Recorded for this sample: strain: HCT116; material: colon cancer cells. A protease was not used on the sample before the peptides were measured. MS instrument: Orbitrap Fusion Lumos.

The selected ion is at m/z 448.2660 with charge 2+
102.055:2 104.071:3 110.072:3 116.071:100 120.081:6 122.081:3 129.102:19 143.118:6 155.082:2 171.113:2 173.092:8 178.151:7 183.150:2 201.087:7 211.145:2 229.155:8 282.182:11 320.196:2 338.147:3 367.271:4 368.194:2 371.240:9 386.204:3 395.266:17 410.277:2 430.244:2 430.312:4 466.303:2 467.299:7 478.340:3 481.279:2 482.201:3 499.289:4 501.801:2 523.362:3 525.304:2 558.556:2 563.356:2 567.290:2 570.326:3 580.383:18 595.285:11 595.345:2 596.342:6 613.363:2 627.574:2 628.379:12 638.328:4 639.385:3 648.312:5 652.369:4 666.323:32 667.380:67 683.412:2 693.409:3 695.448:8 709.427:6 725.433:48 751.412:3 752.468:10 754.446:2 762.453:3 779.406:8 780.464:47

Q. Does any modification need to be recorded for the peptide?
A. Negative.

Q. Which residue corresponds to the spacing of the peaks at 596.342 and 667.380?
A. Gap 71.038: alanine (A), residue mass 71.037.

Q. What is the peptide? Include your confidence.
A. AEGKPLALP (85%)

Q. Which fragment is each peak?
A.
imm E	102.055
y1+	116.071
a2+	173.092
b2+	201.087
y2-H2O+	211.145
y2+	229.155
y3-H2O+	282.182
b4-H2O+	368.194
b4+	386.204
y4-H2O+	395.266
internal KPLA	410.277
b6+	596.342
a7+	639.385
b7+	667.380
y7+	695.448
a8+	752.468
b8-H2O+	762.453
b8+	780.464

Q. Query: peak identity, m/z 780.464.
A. m/z 780.464 is b8+: the first 8 residues (AEGKPLAL), charge 1+.

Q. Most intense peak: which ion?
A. The ion y1+ gives the peak at m/z 116.071; it corresponds to the last residue (P), charge 1+.

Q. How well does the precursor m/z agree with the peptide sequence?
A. We calculate m/z 448.2660, so the error is 0.0 ppm.